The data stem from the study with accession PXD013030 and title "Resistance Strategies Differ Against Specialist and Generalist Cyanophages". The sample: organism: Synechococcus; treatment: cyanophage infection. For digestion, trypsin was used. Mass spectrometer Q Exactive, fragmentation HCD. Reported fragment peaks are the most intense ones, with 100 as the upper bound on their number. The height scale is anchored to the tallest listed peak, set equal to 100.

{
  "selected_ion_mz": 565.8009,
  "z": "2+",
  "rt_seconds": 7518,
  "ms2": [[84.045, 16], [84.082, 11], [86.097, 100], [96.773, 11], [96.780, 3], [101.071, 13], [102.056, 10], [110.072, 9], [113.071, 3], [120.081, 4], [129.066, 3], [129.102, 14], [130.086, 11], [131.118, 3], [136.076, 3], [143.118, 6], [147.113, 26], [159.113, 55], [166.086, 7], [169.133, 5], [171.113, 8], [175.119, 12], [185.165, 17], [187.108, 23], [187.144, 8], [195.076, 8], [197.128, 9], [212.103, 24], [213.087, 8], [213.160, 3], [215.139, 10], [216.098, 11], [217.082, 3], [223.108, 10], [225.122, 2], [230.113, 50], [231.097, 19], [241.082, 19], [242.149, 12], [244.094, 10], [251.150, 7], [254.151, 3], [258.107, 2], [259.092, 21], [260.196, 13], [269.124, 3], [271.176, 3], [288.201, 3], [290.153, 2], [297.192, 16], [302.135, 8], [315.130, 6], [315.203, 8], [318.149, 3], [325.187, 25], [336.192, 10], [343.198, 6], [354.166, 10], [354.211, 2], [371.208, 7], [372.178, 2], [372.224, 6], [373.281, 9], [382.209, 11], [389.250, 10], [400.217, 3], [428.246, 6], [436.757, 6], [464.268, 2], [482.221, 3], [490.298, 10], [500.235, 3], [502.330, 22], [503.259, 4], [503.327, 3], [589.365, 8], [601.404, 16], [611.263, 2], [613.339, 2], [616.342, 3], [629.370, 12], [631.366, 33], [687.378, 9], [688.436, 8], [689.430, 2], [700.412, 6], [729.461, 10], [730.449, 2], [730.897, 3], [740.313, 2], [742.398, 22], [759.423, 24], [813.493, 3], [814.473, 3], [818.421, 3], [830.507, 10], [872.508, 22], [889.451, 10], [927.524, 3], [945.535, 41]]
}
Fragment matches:
- y1, 147.11
- y2, 260.20
- y3, 373.28
- y5, 631.37
- y6, 759.42
- y7, 872.51
- y7^2, 436.76
- b2, 259.09
- b3, 372.18
- b4, 500.24
- y1-18, 129.10
- y1-17, 130.09
- y6-17, 742.40
- y6-18^2, 371.21
- y7-17^2, 428.25
- b2-18, 241.08
- b3-18, 354.17
- b4-18, 482.22
- b5-18, 611.26
- b6-18, 740.31
- a1, 102.06
- a2, 231.10
- immonium E-18, 84.05
- immonium K-17, 84.08
- immonium L/I, 86.10
- immonium Q, 101.07
Rank 1: EELQEELLK (near certain, 99%)
Modified residues: none | Precursor mass error: +0.5 ppm | Bonds covered: 6 of 8 | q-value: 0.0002 | Observed mass: 1129.587 Da